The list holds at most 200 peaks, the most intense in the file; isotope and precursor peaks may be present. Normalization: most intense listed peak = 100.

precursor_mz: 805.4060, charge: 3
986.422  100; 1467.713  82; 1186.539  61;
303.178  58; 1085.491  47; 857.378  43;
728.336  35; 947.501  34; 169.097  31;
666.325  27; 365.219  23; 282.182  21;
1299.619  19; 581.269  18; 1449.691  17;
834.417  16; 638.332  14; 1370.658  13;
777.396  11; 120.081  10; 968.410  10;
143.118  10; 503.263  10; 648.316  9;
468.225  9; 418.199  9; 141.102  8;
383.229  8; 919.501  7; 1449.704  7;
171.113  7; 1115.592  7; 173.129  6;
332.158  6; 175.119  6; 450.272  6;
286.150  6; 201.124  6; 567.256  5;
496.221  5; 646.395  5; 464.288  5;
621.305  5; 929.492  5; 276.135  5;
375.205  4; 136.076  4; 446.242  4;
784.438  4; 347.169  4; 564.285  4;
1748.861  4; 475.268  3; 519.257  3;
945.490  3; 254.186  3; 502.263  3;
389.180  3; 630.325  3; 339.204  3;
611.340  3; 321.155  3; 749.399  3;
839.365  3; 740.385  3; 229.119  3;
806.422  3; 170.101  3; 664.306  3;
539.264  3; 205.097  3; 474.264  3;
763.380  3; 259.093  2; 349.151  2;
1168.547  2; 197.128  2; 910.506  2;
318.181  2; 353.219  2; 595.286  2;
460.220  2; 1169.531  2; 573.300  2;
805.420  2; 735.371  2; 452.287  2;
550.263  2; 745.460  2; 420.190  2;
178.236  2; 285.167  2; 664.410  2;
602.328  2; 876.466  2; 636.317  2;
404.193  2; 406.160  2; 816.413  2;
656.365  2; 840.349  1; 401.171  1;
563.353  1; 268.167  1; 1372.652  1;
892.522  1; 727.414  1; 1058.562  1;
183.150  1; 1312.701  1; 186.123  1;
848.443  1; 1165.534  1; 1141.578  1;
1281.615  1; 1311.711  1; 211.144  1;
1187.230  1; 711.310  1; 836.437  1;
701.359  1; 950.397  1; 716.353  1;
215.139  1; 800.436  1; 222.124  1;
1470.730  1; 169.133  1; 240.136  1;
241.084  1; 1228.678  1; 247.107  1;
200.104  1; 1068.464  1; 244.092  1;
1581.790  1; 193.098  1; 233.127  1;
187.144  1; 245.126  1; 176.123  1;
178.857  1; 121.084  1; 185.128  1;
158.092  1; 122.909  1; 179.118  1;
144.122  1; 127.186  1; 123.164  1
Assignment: AVFGAGYPAIPALTVEEFYDQR 0.99
Monoisotopic mass: 2413.1954 Da
Backbone bonds with an ion: 19 of 21
Taxon: Trichoplusia ni
Peak identities: F immonium = 120.081; F immonium 13C = 121.084; Y immonium = 136.076; internal PA-CO = 141.102; a2 = 143.118; a2 13C = 144.122; y1-NH3 = 158.092; internal PA = 169.097; internal PA 13C = 170.101; b2 = 171.113; internal TV-CO = 173.129; y1 = 175.119; y1 13C = 176.123; internal IP-CO = 183.150; internal AI = 185.128; internal LT-CO = 187.144; internal LT-H2O = 197.128; internal TV = 201.124; internal FG = 205.097; internal IP = 211.144; internal LT = 215.139; internal VE = 229.119; internal EE-H2O = 241.084; internal DQ = 244.092; internal EE = 259.093; internal FGA = 276.135; internal PAI = 282.182; y2-H2O = 285.167; y2-NH3 = 286.150; y2 = 303.178; b3 = 318.181; internal YPA = 332.158; internal GAGY = 349.151; internal AIPA = 353.219; b4 = 375.205; internal PALT = 383.229; internal AGYP = 389.180; internal EEF = 406.160; y6-H2O++ = 420.190; b5 = 446.242; internal PAIPA = 450.272; a6 = 475.268; b6 = 503.263; internal PAIPAL = 563.353; y4 = 581.269; internal PALTVE = 611.340; a7 = 638.332; b7-H2O = 648.316; b7 = 666.325; y5-NH3 = 711.310; y5 = 728.336; b8 = 763.380; a9 = 806.422; b9-H2O = 816.413; b9 = 834.417; y6-H2O = 839.365; y6-NH3 = 840.349; y6 = 857.378; a10 = 919.501; b10-H2O = 929.492; b10 = 947.501; y7-H2O = 968.410; y7 = 986.422; y8-NH3 = 1068.464; y8 = 1085.491; b12 = 1115.592; y9 = 1186.539; b13 = 1228.678; y10-H2O = 1281.615; y10 = 1299.619; b14-H2O = 1311.711; y11 = 1370.658; y12-H2O = 1449.704; y12 = 1467.713

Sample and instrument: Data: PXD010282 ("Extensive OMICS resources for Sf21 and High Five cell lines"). The study's record names Spodoptera frugiperda and Trichoplusia ni. Sample conditions: strain: High Five; material: cells; extract: tryptic peptides, high pH reversed-phase prefractionated; method: MaxQuant Andromeda peak list, HCD FTMS. Proteins were subjected to digestion with trypsin. Multiply charged fragments may be listed at their singly charged m/z, since the data were charge-deconvoluted.